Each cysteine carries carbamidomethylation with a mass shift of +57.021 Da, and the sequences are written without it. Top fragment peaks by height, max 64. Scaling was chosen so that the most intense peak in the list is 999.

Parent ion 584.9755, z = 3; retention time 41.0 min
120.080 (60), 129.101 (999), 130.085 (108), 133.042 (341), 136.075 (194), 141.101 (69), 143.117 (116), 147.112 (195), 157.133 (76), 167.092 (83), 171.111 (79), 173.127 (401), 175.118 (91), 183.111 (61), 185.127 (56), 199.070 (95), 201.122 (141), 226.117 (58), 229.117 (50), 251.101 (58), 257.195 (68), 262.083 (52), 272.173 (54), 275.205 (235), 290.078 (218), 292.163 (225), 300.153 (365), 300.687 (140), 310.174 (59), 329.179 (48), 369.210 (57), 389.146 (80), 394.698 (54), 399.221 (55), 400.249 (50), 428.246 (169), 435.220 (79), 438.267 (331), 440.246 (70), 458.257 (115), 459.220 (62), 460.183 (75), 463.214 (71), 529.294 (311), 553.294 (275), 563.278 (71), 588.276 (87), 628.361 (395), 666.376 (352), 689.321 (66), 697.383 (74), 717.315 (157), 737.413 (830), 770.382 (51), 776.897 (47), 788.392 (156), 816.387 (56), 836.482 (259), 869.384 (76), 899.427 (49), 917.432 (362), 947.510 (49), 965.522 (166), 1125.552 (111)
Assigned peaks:
147.11  y1 +K
275.21  y2 +K
438.27  y3 +Y
553.29  y4 +D
666.38  y5 +L
737.41  y6 +A
369.21  y6²⁺
836.48  y7 +V
965.52  y8 +E
1125.55  y9 +C
563.28  y9²⁺
776.90  y13²⁺
201.12  b2 +SL
458.26  b4 +KE
529.29  b5 +A
628.36  b6 +V
788.39  b7 +C
394.70  b7²⁺
917.43  b8 +E
459.22  b8²⁺
129.10  y1-H2O
130.09  y1-NH3
257.20  y2-H2O
947.51  y8-H2O
183.11  b2-H2O
440.25  b4-H2O
770.38  b7-H2O
899.43  b8-H2O
173.13  a2
143.12  int AV-CO
157.13  int AL-CO
171.11  int AV
185.13  int AL
229.12  int EV
262.08  int CE-CO
290.08  int CE
292.16  int YK
300.15  int EAV
329.18  int KEA
389.15  int VCE
399.22  int VALD
428.25  int KEAV
460.18  int EAVC
463.21  int ALDY
133.04  imm(C(cam))
136.08  imm(Y)
Interpretation: SLKEAVCEVALDYKK (99%)
Modified residues: only the fixed ones | Chemical formula: C77H129N19O25S | Calculated mass: 1751.9128 Da | Share of listed intensity explained: 86% | Taxon: Homo sapiens | Observed mass: 1751.905 Da | Stretches of unproven order: S1-L2, K3-E4

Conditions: Sample organism: Homo sapiens. Conditions of this sample: clinical group: histologically normal; time: fetal; material: liver; extract: basic reversed-phase peptide fractionation; method: basic reversed-phase fractionation, LTQ Orbitrap Elite; fraction: 03. Fragmentation technique: HCD.